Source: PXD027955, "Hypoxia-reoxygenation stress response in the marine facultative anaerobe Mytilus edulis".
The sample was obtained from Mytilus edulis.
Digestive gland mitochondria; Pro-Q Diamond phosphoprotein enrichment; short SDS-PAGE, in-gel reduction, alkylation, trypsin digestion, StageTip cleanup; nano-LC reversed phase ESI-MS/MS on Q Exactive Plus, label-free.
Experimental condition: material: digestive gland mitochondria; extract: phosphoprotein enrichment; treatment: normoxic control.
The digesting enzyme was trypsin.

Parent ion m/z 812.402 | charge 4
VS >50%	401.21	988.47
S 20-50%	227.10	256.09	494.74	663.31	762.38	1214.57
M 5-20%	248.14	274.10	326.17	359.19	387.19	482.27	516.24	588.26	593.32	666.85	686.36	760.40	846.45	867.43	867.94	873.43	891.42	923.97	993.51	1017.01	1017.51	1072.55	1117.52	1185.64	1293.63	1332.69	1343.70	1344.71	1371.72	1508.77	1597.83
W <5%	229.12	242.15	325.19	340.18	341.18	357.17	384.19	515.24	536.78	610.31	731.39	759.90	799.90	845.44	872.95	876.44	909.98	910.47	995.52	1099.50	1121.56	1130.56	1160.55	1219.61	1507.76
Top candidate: GTDIQFPVGAIHRDPELWPEPEVFDPER (0.99)
Modified residues: none
Formula: C148H216N38O45
Calculated mass: 3245.5782 Da
Share of listed intensity explained: 74%
Protein: CYP3A (MEDL_13634, A0A8S3QVL4)
Organism: Mytilus edulis
Observed mass: 3245.579 Da
Peak annotations: 401.21 y3; 988.47 y8; 227.10 int PE; 762.38 y6; 663.31 y5; 1214.57 y10; 494.74 y8++; 256.09 b3-H2O; 891.42 y7; 274.10 b3; 516.24 y4; 1017.51 b18++ 13C; 923.97 b17++; 588.26 int PEVFD; 359.19 a4; 326.17 int PEV; 1117.52 y9; 1017.01 b18++; 387.19 b4; 867.43 b16++; 1099.50 y9-H2O; 384.19 y3-NH3; 242.15 int IQ; 229.12 int DI; 357.17 int DIQ; 325.19 int PVGA; 1219.61 b12-NH3; 515.24 b5; 340.18 int PEL; 1507.76 b14